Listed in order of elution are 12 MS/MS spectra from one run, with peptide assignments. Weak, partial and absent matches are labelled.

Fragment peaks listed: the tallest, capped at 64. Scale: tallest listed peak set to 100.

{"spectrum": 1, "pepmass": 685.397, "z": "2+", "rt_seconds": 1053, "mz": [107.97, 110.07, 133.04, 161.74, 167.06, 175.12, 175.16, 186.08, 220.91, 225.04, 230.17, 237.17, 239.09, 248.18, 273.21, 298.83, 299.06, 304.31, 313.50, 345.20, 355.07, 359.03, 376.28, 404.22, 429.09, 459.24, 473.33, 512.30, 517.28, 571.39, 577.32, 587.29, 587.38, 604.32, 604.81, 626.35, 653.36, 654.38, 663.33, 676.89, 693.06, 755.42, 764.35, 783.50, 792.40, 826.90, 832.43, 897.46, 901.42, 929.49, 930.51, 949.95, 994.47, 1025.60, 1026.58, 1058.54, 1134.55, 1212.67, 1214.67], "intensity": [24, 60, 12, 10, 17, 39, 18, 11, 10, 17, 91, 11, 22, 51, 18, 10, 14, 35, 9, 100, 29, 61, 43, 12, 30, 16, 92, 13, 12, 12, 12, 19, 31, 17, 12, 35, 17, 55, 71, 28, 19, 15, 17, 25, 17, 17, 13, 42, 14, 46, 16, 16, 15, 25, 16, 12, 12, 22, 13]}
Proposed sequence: (+229.16)-N(+0.98)NQPVNPK(+229.16) 98%
Matched intensity: 33%
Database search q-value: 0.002
Protein: GPI inositol-deacylase (Pgap1, Q765A7)
Precursor neutral mass: 1368.779 Da
Fragment matches: [(230.17, "intact tag"), (345.20, "b1"), (376.28, "y1"), (459.24, "b2"), (473.33, "y2"), (587.29, "b3"), (587.38, "y3"), (676.89, "precursor-NH3 2+"), (783.50, "y5"), (897.46, "b6"), (1025.60, "y7")]

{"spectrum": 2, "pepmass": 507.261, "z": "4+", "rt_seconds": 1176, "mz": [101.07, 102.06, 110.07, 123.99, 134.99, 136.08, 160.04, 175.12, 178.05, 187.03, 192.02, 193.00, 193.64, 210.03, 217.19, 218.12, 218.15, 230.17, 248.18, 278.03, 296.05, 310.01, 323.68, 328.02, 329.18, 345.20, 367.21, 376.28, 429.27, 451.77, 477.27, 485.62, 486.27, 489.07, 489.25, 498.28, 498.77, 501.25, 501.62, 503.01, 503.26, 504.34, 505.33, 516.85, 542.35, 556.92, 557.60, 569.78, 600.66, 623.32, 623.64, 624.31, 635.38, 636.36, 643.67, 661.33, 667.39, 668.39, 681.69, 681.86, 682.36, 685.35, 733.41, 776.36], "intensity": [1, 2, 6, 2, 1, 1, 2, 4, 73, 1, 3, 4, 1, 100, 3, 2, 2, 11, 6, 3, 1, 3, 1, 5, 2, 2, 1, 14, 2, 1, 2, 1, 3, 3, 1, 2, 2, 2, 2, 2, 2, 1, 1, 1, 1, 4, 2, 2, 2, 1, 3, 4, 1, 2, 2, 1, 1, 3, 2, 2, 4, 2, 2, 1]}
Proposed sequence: (+229.16)-RMEELHSQEMQK(+229.16) + a sodium ion in place of a proton (+21.982 Da) (site open) 40%
Precursor neutral mass: 2025.015 Da
Fragment matches: [(101.07, "Q immonium"), (102.06, "E immonium"), (110.07, "H immonium"), (193.64, "b1 2+"), (230.17, "intact tag"), (323.68, "b3 2+"), (376.28, "y1"), (501.25, "y6 2+"), (503.01, "precursor-NH3 4+"), (503.26, "precursor-NH3 4+ isotope"), (504.34, "y2"), (569.78, "y7 2+"), (635.38, "y3")]

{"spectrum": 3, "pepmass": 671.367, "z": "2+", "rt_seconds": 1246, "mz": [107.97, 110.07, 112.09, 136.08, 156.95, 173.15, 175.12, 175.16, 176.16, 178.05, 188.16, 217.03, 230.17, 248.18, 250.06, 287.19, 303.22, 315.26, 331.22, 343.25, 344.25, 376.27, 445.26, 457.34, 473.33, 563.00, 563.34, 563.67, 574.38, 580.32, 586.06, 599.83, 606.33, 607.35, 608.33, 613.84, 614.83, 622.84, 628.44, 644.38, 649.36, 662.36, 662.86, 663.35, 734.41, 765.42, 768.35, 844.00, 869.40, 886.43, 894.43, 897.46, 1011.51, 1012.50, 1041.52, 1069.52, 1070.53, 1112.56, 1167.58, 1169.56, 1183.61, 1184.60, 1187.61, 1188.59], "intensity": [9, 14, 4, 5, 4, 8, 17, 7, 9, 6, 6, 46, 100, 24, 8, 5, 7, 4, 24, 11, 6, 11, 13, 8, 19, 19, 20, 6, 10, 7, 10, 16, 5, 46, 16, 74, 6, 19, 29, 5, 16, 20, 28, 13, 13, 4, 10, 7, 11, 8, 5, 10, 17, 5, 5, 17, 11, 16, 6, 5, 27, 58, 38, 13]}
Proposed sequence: (+229.16)-TNYC(+57.02)TK(+229.16)P 99%
Matched intensity: 35%
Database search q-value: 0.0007
Protein: Thyrotropin subunit beta (Tshb, P04652)
Precursor neutral mass: 1340.719 Da
Fragment matches: [(136.08, "Y immonium"), (230.17, "intact tag"), (303.22, "a1"), (331.22, "b1"), (445.26, "b2"), (473.33, "y2"), (574.38, "y3"), (580.32, "a3"), (613.84, "b6 2+"), (662.36, "precursor-H2O 2+"), (662.86, "precursor-H2O 2+ isotope"), (734.41, "y4"), (768.35, "b4"), (869.40, "b5"), (1011.51, "y6")]

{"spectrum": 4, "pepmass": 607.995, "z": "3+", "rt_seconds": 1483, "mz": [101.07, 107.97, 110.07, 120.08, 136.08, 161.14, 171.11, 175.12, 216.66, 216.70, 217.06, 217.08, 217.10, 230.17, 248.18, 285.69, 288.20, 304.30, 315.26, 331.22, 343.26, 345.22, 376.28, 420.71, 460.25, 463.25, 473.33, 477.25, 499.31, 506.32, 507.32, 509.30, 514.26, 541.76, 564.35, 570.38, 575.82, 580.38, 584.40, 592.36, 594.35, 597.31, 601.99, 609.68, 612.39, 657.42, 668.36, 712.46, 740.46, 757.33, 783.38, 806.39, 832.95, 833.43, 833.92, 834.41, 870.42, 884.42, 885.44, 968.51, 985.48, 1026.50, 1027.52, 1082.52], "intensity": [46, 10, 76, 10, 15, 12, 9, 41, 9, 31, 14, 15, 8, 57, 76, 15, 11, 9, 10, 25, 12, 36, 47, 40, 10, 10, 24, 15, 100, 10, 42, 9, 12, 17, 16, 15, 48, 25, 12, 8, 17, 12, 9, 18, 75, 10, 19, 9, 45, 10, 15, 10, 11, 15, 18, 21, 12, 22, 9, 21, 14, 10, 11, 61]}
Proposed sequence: (+229.16)-TPALQPTTDAHN(+0.98)GLR 99%
Matched intensity: 46%
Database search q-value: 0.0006
Precursor neutral mass: 1820.963 Da
Fragment matches: [(101.07, "Q immonium"), (110.07, "H immonium"), (175.12, "y1"), (230.17, "intact tag"), (288.20, "y2"), (331.22, "b1"), (345.22, "y3"), (460.25, "y4"), (499.31, "b3"), (541.76, "y10 2+"), (584.40, "a4"), (597.31, "y5"), (601.99, "precursor-H2O 3+"), (612.39, "b4"), (712.46, "a5"), (740.46, "b5"), (884.42, "y8"), (985.48, "y9"), (1082.52, "y10")]

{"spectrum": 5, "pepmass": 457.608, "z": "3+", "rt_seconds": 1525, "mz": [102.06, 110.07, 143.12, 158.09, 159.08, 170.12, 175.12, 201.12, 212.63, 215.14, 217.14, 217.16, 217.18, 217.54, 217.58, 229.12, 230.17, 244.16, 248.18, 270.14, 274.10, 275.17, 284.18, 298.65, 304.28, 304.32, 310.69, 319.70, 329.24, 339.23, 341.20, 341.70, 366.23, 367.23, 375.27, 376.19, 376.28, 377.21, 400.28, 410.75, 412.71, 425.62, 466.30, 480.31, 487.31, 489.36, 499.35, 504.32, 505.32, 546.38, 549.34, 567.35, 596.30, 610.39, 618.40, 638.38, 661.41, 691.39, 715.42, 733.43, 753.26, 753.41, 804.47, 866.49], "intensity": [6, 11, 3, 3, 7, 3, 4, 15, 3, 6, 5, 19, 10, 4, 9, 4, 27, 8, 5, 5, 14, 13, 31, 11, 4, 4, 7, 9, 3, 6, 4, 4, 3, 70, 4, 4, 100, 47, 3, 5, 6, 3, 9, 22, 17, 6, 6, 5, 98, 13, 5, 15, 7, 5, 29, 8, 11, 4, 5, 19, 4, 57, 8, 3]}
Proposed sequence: (+229.16)-HISADLEK(+229.16) 99%
Matched intensity: 76%
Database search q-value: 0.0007
Precursor neutral mass: 1369.802 Da
Fragment matches: [(102.06, "E immonium"), (110.07, "H immonium"), (159.08, "SA internal"), (201.12, "IS internal"), (229.12, "DL internal"), (230.17, "intact tag"), (244.16, "y2-H2O 2+"), (274.10, "SAD internal"), (275.17, "b3-H2O 2+"), (284.18, "b3 2+"), (310.69, "b4-H2O 2+"), (319.70, "b4 2+"), (339.23, "a1"), (367.23, "b1"), (376.28, "y1"), (377.21, "b5 2+"), (480.31, "b2"), (487.31, "y2-H2O"), (505.32, "y2"), (549.34, "b3-H2O"), (567.35, "b3"), (618.40, "y3"), (638.38, "b4"), (715.42, "y4-H2O"), (733.43, "y4"), (753.41, "b5"), (804.47, "y5"), (866.49, "b6")]

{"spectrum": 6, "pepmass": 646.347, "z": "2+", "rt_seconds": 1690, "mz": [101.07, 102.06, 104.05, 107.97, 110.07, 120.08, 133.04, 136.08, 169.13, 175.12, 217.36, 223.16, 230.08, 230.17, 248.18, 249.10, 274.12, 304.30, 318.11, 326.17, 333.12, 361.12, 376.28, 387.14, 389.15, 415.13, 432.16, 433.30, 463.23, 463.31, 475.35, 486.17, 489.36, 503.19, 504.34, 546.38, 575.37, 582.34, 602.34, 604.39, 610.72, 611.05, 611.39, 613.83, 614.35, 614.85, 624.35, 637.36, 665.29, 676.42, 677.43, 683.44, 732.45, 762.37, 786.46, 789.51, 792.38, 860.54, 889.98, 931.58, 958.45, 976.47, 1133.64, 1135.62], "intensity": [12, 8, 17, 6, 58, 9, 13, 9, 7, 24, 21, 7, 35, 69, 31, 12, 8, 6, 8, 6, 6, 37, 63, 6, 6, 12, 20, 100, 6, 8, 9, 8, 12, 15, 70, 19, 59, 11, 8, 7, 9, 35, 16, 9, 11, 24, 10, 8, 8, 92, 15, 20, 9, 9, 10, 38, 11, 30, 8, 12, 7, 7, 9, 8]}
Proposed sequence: NDMAALTAAGK(+229.16) 99%
Matched intensity: 56%
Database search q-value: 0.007
Precursor neutral mass: 1290.679 Da
Fragment matches: [(104.05, "M immonium"), (230.08, "b2"), (230.17, "intact tag"), (274.12, "MAA internal"), (318.11, "DMA internal"), (333.12, "a3"), (361.12, "b3"), (376.28, "y1"), (389.15, "DMAA internal"), (415.13, "b4-NH3"), (432.16, "b4"), (433.30, "y2"), (486.17, "b5-NH3"), (503.19, "b5"), (504.34, "y3"), (575.37, "y4"), (676.42, "y5"), (789.51, "y6"), (860.54, "y7"), (931.58, "y8")]

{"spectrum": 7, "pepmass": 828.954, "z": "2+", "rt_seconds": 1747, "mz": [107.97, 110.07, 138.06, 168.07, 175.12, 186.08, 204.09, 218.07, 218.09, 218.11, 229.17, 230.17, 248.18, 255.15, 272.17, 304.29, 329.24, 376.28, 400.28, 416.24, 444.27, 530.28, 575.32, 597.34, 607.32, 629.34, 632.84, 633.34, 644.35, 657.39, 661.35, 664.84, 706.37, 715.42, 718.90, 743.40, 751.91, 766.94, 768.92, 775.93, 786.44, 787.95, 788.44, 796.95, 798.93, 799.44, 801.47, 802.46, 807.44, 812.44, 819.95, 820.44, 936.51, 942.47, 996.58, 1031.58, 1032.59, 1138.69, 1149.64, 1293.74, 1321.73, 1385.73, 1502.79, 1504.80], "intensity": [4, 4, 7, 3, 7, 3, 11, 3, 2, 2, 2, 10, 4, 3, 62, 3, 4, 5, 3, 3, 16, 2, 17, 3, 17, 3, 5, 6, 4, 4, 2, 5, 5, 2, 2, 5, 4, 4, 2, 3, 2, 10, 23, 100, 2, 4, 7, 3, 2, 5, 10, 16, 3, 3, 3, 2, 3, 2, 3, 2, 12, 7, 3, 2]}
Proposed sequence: (+229.16)-VN(+0.98)GRPLEM(+15.99)IEPR 99%
Matched intensity: 65%
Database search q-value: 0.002
Precursor neutral mass: 1655.893 Da
Fragment matches: [(175.12, "y1"), (230.17, "intact tag"), (255.15, "y2-NH3"), (272.17, "y2"), (329.24, "b1"), (444.27, "b2"), (575.32, "y10-CH4SO 2+"), (597.34, "y5-CH4SO"), (607.32, "y10 2+"), (632.84, "y11-CH4SO 2+"), (633.34, "y11-CH4SO 2+ isotope"), (657.39, "b4"), (661.35, "y5"), (664.84, "y11 2+"), (796.95, "precursor-CH4SO 2+"), (819.95, "precursor-H2O 2+"), (820.44, "precursor-NH3 2+"), (936.51, "y8-CH4SO"), (996.58, "b7"), (1149.64, "y10-CH4SO"), (1321.73, "b10-CH4SO"), (1385.73, "b10")]

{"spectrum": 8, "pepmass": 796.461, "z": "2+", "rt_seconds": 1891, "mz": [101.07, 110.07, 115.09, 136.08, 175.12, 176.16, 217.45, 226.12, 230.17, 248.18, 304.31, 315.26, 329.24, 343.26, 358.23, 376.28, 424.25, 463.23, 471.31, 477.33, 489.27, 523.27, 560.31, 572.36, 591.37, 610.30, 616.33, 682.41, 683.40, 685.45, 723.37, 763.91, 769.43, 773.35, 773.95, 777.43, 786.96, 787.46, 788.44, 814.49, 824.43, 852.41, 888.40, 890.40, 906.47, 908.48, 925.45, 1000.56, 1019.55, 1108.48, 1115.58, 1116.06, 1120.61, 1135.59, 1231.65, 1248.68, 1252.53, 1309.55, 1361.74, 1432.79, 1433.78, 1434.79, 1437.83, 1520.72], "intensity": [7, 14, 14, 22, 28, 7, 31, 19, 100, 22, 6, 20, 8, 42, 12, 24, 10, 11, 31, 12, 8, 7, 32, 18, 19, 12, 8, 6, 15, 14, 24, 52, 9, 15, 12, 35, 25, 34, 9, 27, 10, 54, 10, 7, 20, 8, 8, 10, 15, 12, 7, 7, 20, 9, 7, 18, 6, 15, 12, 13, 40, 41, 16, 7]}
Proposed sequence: (+229.16)-LQTLEGENTK(+229.16) as its M+1 isotope 99%
Matched intensity: 42%
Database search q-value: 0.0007
Protein: FYVE and coiled-coil domain-containing protein 1 (Fyco1, D3Z9D2)
Precursor neutral mass: 1590.907 Da (M+1 peak)
Fragment matches: [(101.07, "Q immonium"), (230.17, "intact tag"), (315.26, "a1"), (343.26, "b1"), (376.28, "y1"), (471.31, "b2"), (477.33, "y2"), (572.36, "b3"), (591.37, "y3"), (616.33, "y9-NH3 2+"), (685.45, "b4"), (777.43, "y5"), (786.96, "precursor-H2O 2+"), (787.46, "precursor-NH3 2+"), (814.49, "b5"), (906.47, "y6"), (1000.56, "b7"), (1019.55, "y7"), (1120.61, "y8"), (1231.65, "y9-NH3"), (1248.68, "y9")]

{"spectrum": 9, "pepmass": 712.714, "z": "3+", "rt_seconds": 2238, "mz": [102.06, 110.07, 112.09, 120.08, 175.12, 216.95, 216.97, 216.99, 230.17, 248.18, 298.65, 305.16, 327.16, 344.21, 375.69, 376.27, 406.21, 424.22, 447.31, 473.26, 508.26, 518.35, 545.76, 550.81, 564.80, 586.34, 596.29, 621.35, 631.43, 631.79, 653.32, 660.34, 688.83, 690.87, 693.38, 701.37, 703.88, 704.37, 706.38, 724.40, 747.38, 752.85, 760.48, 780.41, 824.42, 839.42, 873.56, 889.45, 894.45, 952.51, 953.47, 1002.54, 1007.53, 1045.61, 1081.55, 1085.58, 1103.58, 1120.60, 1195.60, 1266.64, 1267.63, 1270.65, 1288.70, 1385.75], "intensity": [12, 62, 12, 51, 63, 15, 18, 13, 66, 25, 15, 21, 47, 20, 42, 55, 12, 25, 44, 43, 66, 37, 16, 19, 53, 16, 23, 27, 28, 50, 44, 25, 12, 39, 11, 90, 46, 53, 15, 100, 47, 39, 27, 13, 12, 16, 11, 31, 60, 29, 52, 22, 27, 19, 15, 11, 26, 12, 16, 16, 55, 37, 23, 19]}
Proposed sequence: (+229.16)-DNHGPPPALLFSGQSGVGR as its M+1 isotope 95%
Matched intensity: 43%
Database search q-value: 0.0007
Precursor neutral mass: 2135.120 Da (M+1 peak)
Fragment matches: [(110.07, "H immonium"), (112.09, "R-NH3 immonium"), (120.08, "F immonium"), (175.12, "y1"), (230.17, "intact tag"), (298.65, "b3 2+"), (327.16, "b4 2+"), (375.69, "b5 2+"), (424.22, "b6 2+"), (508.26, "b8 2+"), (564.80, "b9 2+"), (596.29, "b3"), (621.35, "b10 2+"), (653.32, "b4"), (660.34, "y7"), (693.38, "y14 2+"), (706.38, "precursor-H2O 3+"), (747.38, "y8"), (894.45, "y9"), (952.51, "b17 2+"), (1007.53, "y10"), (1103.58, "y11-NH3"), (1120.60, "y11"), (1288.70, "y13"), (1385.75, "y14")]

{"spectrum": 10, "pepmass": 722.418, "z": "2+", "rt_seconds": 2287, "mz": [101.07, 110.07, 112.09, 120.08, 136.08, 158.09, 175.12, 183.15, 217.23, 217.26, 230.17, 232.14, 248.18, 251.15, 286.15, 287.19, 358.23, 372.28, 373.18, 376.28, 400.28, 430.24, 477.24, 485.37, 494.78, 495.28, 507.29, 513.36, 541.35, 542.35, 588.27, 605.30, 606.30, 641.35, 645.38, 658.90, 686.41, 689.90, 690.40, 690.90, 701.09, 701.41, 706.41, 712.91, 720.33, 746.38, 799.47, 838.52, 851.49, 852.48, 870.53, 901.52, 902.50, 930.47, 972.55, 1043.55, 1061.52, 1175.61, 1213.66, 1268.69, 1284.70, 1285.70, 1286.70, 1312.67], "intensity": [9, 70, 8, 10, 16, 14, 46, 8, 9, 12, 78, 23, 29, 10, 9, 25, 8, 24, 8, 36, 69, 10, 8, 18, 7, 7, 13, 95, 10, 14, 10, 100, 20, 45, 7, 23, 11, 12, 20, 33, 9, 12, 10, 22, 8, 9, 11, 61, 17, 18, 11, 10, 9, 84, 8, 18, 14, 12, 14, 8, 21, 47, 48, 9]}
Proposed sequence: (+229.16)-GLLPLDQSSGAR as its M+1 isotope 99%
Matched intensity: 48%
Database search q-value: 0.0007
Protein: Type II inositol 1,4,5-trisphosphate 5-phosphatase (Inpp5b, D4A2N2)
Precursor neutral mass: 1442.821 Da (M+1 peak)
Fragment matches: [(101.07, "Q immonium"), (112.09, "R-NH3 immonium"), (158.09, "y1-NH3"), (175.12, "y1"), (230.17, "intact tag"), (287.19, "b1"), (372.28, "a2"), (373.18, "y4-NH3"), (400.28, "b2"), (477.24, "y5"), (485.37, "a3"), (513.36, "b3"), (588.27, "y6-NH3"), (605.30, "y6"), (712.91, "precursor-H2O 2+"), (720.33, "y7"), (838.52, "b6"), (930.47, "y9"), (1043.55, "y10")]

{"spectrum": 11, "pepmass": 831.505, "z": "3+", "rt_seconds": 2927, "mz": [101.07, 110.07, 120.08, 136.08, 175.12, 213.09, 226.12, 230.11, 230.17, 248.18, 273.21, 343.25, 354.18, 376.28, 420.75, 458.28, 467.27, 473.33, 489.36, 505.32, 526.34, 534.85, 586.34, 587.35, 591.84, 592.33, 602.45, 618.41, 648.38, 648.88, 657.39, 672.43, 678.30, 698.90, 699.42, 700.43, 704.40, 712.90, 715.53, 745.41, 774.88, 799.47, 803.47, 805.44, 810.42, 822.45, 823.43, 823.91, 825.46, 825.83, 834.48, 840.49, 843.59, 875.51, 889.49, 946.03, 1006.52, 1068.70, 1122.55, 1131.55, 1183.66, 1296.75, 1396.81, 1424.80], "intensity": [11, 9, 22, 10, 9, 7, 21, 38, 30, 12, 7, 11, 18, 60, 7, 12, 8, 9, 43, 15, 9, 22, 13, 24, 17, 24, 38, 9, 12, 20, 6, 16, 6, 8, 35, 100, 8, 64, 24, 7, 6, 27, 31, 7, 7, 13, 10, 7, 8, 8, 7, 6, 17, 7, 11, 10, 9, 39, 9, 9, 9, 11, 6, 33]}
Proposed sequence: (+229.16)-LRPEDITQ(+0.98)IQPQQLLLK(+229.16) 90%
Matched intensity: 52%
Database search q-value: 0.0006
Protein: Integrin beta-1 (Itgb1, P49134)
Precursor neutral mass: 2491.493 Da
Fragment matches: [(101.07, "Q immonium"), (226.12, "QP internal"), (230.17, "intact tag"), (343.25, "b1"), (354.18, "QPQ internal"), (376.28, "y1"), (420.75, "b5 2+"), (467.27, "IQPQ internal"), (489.36, "y2"), (526.34, "y7-NH3 2+"), (534.85, "y7 2+"), (592.33, "b8 2+"), (602.45, "y3"), (648.88, "b9 2+"), (704.40, "b10-NH3 2+"), (712.90, "b10 2+"), (715.53, "y4"), (825.46, "b12 2+"), (825.83, "precursor-NH3 3+"), (840.49, "b5"), (843.59, "y5"), (875.51, "y13-H2O 2+"), (889.49, "b13 2+"), (946.03, "b14 2+"), (1068.70, "y7"), (1183.66, "b8"), (1296.75, "b9"), (1396.81, "a10"), (1424.80, "b10")]

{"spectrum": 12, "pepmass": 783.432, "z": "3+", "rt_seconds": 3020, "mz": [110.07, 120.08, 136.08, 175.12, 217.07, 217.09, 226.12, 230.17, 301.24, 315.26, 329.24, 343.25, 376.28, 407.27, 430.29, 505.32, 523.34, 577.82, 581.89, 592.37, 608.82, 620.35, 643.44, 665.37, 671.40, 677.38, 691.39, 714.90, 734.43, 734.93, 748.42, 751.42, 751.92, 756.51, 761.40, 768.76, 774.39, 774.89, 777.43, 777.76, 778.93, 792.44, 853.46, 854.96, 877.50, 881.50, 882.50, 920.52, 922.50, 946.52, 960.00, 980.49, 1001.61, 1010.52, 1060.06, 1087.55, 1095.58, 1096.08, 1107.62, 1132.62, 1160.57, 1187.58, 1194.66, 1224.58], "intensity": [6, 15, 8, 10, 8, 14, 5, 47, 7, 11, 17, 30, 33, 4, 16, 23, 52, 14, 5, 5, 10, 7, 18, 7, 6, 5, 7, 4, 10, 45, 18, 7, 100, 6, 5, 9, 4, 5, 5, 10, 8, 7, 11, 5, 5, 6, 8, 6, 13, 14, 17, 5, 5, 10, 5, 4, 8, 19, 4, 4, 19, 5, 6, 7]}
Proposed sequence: not identified
Precursor neutral mass: 2347.274 Da

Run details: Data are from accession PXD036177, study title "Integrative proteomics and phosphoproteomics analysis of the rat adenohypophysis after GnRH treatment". Species sampled: Rattus norvegicus. The sample: material: adenohypophysis; multiplexed conditions: negative control and GnRH (gonadorelin) treated. Proteins were subjected to digestion with trypsin. Fragment spectra were generated by HCD and measured on Q Exactive HF.